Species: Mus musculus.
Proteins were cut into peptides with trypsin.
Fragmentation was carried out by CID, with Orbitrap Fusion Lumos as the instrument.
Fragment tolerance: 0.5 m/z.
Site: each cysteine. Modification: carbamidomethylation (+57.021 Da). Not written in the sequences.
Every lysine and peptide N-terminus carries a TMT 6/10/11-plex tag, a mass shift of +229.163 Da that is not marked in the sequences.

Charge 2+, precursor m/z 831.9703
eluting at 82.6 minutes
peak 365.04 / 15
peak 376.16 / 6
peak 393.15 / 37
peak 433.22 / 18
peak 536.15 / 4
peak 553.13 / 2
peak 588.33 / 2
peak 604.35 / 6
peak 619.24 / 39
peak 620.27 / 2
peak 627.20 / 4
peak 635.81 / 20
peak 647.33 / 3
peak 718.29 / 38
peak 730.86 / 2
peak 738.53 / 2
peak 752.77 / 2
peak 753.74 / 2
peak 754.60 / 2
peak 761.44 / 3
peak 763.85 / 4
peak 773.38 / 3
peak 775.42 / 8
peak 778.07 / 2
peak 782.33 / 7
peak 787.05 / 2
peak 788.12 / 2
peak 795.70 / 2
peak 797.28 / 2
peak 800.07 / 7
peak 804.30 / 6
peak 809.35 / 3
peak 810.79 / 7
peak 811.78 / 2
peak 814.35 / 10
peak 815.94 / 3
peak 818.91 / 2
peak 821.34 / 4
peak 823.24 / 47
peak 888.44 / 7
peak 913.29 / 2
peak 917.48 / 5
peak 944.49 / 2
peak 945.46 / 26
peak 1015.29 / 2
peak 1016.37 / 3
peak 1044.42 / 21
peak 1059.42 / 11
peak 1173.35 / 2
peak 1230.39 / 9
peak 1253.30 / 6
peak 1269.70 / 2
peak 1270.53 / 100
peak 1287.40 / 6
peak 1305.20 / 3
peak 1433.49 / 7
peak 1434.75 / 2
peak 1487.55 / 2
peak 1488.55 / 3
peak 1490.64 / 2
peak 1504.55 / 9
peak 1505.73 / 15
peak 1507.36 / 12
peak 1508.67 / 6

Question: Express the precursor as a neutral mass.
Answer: That works out to 1661.926 Da: (m/z − 1.00728) × 2.

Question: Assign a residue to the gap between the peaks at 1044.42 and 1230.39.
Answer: Observed difference: 185.97. Matching residue: tryptophan (W). Residue mass: 186.08.

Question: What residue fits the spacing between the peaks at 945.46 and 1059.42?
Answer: Observed difference: 113.96. Matching residue: asparagine (N). Residue mass: 114.04.

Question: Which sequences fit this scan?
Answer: YPNNGGIVWGK
Chance of being right: 0.99

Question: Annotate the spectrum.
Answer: 376.16: y1 +K; 433.22: y2 +G; 619.24: y3 +W; 888.44: y6 +GIV; 945.46: y7 +G; 1059.42: y8 +N; 1270.53: y10 +PN; 635.81: y10++; 393.15: b1 +Y; 604.35: b3 +PN; 775.42: b5 +NG; 1044.42: b8 +GIV; 1230.39: b9 +W; 814.35: b6-H2O; 1269.70: b10-H2O; 365.04: a1; 804.30: a6; 917.48: a7; 718.29: b4 or y4; 823.24: precursor-H2O++; 620.27: y3 13C

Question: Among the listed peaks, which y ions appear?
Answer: y1, y2, y3, y6, y7, y8 and y10.

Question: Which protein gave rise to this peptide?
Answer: Sucrase-isomaltase, intestinal (Mgam, A0A571BF69), residues 1317 to 1327.

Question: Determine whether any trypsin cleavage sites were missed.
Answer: None present.

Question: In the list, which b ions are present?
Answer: b1, b3, b5, b8 and b9.